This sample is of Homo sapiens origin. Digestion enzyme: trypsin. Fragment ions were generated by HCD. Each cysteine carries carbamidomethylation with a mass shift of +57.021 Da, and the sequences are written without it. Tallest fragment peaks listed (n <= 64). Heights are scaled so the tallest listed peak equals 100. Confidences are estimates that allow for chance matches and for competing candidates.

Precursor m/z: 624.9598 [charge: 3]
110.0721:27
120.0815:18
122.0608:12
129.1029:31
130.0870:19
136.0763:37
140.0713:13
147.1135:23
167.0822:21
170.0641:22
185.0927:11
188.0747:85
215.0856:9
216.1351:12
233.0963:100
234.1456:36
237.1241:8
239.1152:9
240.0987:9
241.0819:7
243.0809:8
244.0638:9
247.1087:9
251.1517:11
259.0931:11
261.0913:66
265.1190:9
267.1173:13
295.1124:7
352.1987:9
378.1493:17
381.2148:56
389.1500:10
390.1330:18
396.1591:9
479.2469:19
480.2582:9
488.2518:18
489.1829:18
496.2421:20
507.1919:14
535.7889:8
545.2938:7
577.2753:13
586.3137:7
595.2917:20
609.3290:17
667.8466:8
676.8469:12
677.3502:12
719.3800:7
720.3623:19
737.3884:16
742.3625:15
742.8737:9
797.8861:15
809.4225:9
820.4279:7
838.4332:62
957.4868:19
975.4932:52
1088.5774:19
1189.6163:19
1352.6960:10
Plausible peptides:
1. MEQMYTLHTQLDFSK picked at isotope +1 | leaning, 75%
2. MEQ(deam)MYTLHTQLDFSK | doubtful, 15%
Either deamidation, or the instrument picked a heavier isotope.
Taxon: Homo sapiens
Peak identities, assuming the first: immonium H 110.0721 | immonium F 120.0815 | y1-18 129.1029 | y1-17 130.0870 | immonium Y 136.0763 | y1 147.1135 | y2-18 216.1351 | a2 233.0963 | y2 234.1456 | internal YT-28 237.1241 | internal HT 239.1152 | b2-18 243.0809 | internal YT-18 247.1087 | internal LH 251.1517 | b2 261.0913 | internal YT 265.1190 | internal MY-28 267.1173 | internal MY 295.1124 | internal TLH 352.1987 | internal MYT-18 378.1493 | y3 381.2148 | b3 389.1500 | internal MYT 396.1591 | y8-18^2 479.2469 | internal LHTQ 480.2582 | y8^2 488.2518 | y4 496.2421 | y9-18^2 535.7889 | y10-18^2 586.3137 | y5 609.3290 | y11-18^2 667.8466 | y11^2 676.8469 | y11^2 isotope 677.3502 | y6-18 719.3800 | y6-17 720.3623 | y6 737.3884 | y12^2 742.3625 | y13-17^2 797.8861 | y7-18 820.4279 | y7 838.4332 | y8-18 957.4868 | y8 975.4932 | y9 1088.5774 | y10 1189.6163 | y11 1352.6960